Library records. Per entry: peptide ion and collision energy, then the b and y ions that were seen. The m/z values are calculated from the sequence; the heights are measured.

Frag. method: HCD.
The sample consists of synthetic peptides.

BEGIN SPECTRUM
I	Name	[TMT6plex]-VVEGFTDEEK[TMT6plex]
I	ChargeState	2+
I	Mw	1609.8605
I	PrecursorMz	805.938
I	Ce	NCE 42
329.239  100 "b1"
376.276  41 "y1"
428.307  40 "b2"
557.350  29 "b3"
634.361  29 "y3"
614.371  22 "b4"
505.318  19 "y2"
977.514  12 "b7"
749.388  10 "y4"
761.440  9 "b5"
1054.525  9 "y7"
850.436  7 "y5"
997.504  4 "y6"
1106.557  4 "b8"
1183.568  4 "y8"
1282.636  4 "y9"
862.487  3 "b6"
1235.599  2 "b9"
END SPECTRUM

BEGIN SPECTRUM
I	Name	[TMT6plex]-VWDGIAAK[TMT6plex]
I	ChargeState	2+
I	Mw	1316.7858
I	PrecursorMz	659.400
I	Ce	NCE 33
329.239  100 "b1"
630.345  94 "b3"
688.456  84 "y5"
376.276  47 "y1"
518.350  43 "y3"
989.562  40 "y7"
447.313  29 "y2"
803.482  21 "y6"
515.318  18 "b2"
800.450  17 "b5"
687.366  14 "b4"
871.488  11 "b6"
942.525  8 "b7"
END SPECTRUM

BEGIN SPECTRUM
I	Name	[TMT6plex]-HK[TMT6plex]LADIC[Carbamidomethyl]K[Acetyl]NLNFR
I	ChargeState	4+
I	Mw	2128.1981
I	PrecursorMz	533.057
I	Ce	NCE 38
512.321  100 "b5^2"
568.863  21 "b6^2"
663.357  18 "y5"
436.230  14 "y3"
549.314  14 "y4"
341.883  9 "b5^3"
648.879  8 "b7^2"
833.463  8 "y6"
362.747  7 "b2^2"
175.119  6 "y1"
322.187  6 "y2"
454.808  6 "b4^2"
419.289  5 "b3^2"
790.953  3 "b9^2"
367.229  2 "b1"
733.931  2 "b8^2"
279.862  1 "b3^3"
303.541  1 "b4^3"
497.250  1 "y7^2"
993.493  1 "y7"
END SPECTRUM

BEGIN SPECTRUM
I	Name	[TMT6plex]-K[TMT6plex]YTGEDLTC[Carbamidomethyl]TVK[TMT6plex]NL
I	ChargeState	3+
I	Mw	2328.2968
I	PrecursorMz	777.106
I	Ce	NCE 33
576.819  100 "b6^2"
633.361  27 "b7^2"
603.403  25 "y3"
683.885  25 "b8^2"
963.549  16 "y6"
803.519  14 "y5"
702.471  13 "y4"
763.900  12 "b9^2"
1064.597  12 "y7"
519.305  9 "b5^2"
814.424  9 "b10^2"
426.273  6 "b3^2"
1177.681  6 "y8"
1152.630  5 "b6"
863.958  4 "b11^2"
294.218  3 "b1^2"
375.749  3 "b2^2"
454.784  3 "b4^2"
587.428  3 "b1"
1042.587  2 "b12^2"
1265.714  2 "b7"
246.145  1 "y2"
482.278  1 "y6^2"
851.539  1 "b3"
1037.603  1 "b5"
1292.708  1 "y9"
1366.762  1 "b8"
END SPECTRUM

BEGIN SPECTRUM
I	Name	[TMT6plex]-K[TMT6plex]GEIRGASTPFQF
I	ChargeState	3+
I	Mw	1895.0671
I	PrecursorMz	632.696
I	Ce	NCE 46
166.086  100 "y1"
387.250  51 "b3^2"
629.388  40 "b8^2"
773.492  24 "b3"
521.842  20 "b5^2"
679.911  19 "b9^2"
443.792  15 "b4^2"
585.872  11 "b7^2"
587.428  10 "b1"
550.353  9 "b6^2"
294.145  8 "y2"
294.218  6 "b1^2"
728.438  6 "b10^2"
322.728  5 "b2^2"
801.972  4 "b11^2"
886.576  4 "b4"
END SPECTRUM

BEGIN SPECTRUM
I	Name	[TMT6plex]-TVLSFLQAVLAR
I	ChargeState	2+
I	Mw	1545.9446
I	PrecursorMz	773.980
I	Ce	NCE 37
657.404  100 "y6"
175.119  62 "y1"
331.218  48 "b1"
430.286  44 "b2"
1004.589  43 "y9"
1117.673  39 "y10"
777.471  36 "b5"
1216.741  33 "y11"
543.370  29 "b3"
890.555  26 "b6"
630.402  24 "b4"
1018.613  22 "b7"
1089.651  20 "b8"
329.206  18 "y6^2"
917.557  14 "y8"
1188.719  14 "b9"
770.488  13 "y7"
529.346  9 "y5"
359.240  8 "y3"
458.309  6 "y4"
1301.803  6 "b10"
246.156  5 "y2"
559.340  4 "y10^2"
END SPECTRUM

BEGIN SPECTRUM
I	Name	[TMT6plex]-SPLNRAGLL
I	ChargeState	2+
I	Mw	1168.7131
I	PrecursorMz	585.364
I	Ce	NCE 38
317.202  100 "b1"
853.525  80 "y8"
399.245  35 "b5^2"
527.339  35 "b3"
519.817  19 "b8^2"
641.382  19 "b4"
132.102  11 "y1"
245.186  11 "y2"
463.274  11 "b7^2"
643.389  9 "y6"
756.473  6 "y7"
434.764  5 "b6^2"
427.266  4 "y8^2"
414.255  3 "b2"
302.207  2 "y3"
END SPECTRUM

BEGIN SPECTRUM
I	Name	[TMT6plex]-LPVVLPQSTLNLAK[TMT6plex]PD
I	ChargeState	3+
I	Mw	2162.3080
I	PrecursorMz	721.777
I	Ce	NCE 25
751.528  100 "b5"
967.116  59 "b14^2"
231.098  40 "y2"
659.393  39 "y4"
886.520  27 "y6"
638.444  23 "b4"
588.355  20 "y3"
706.901  14 "y11^2"
772.477  9 "y5"
976.639  9 "b7"
539.375  6 "b3"
343.254  5 "b1"
999.604  4 "y7"
1063.671  4 "b8"
1187.683  3 "y9"
763.443  2 "y12^2"
1100.651  2 "y8"
1164.719  2 "b9"
END SPECTRUM